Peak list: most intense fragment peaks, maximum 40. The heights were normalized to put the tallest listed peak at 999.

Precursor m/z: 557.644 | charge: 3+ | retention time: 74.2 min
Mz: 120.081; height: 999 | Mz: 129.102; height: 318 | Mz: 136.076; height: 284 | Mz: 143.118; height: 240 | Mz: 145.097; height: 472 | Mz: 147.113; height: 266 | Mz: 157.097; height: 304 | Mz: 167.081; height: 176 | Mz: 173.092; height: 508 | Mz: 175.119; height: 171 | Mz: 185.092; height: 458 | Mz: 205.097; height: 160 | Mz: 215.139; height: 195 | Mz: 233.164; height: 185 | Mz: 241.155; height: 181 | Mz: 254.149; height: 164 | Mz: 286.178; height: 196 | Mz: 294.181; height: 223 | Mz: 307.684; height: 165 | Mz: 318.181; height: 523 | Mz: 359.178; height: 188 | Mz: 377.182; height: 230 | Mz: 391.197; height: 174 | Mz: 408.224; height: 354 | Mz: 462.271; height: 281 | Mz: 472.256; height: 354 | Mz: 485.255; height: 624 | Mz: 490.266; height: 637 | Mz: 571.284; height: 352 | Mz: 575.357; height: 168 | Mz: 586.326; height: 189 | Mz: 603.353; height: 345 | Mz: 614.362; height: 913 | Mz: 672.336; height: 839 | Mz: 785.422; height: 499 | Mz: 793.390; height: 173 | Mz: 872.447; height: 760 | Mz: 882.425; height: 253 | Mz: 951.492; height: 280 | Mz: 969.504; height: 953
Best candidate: TAIFGIVPSITYNFK
Reliability: firm
Formula: C81H123N17O21; Calculated mass: 1669.9079 Da; Share of listed intensity explained: 79%; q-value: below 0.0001; Order not shown by the fragments: T1-A2, F4-G5
Ion assignments: imm(F) (120.08), y1-H2O (129.10), imm(Y) (136.08), a2 (145.10), y1 (147.11), int. PS-CO (157.10), int. PS-H2O (167.08), b2 (173.09), int. PS (185.09), int. FG (205.10), int. IT (215.14), b3 (286.18), y2 (294.18), int. IFG (318.18), y3-NH3 (391.20), y3 (408.22), a5 (462.27), b5-H2O (472.26), y8++ (485.26), b5 (490.27), y4 (571.28), a6 (575.36), b6 (603.35), y5 (672.34), y6 (785.42), y7 (872.45), y8-H2O (951.49), y8 (969.50)

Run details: The sample was obtained from Maribacter sp. MAR_2009_72. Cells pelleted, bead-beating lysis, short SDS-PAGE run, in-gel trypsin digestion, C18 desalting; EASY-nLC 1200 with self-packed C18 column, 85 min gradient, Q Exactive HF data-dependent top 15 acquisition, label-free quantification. Sample details: strain: MAR_2009_72 (DSM 29384); material: cells; medium: HaHa_100V with 0.3 g/L casamino acids; treatment: galactose; dose: 2 g/L; time: harvest at OD600 0.25. Protease: trypsin. The fragmentation method was HCD, and the measurements were made on Q Exactive HF.